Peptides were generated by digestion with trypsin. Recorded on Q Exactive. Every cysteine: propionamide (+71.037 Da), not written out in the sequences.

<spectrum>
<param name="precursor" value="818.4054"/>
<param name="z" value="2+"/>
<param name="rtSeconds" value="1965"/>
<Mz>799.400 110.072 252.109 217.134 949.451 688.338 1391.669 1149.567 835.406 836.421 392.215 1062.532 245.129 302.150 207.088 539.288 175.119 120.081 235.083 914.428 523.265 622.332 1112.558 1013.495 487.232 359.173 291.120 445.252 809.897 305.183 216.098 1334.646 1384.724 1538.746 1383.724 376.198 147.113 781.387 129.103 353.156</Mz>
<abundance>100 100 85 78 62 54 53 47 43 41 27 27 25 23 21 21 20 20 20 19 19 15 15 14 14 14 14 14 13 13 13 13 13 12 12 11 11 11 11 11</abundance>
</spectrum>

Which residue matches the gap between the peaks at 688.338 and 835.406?
A residue mass of 147.068, that of phenylalanine (F), matches the observed gap of 147.068.

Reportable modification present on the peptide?
Nope.

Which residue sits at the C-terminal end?
R = arginine.

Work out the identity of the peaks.
ion	m/z
y1	175.12
y4	445.25
y7	688.34
y8	835.41
y9	949.45
y10	1062.53
y11	1149.57
y13	1334.65
y14	1391.67
y15	1538.75
b2	245.13
b3	302.15
b4	359.17
b5	487.23
a2	217.13
internal QS	216.10
imm F	120.08

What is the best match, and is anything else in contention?
1) PFGGQSLNFGGEQAAR | 0.90

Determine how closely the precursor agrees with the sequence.
Calculated m/z 818.3973 implies an error of +9.9 ppm.

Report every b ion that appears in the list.
b2, b3, b4 and b5.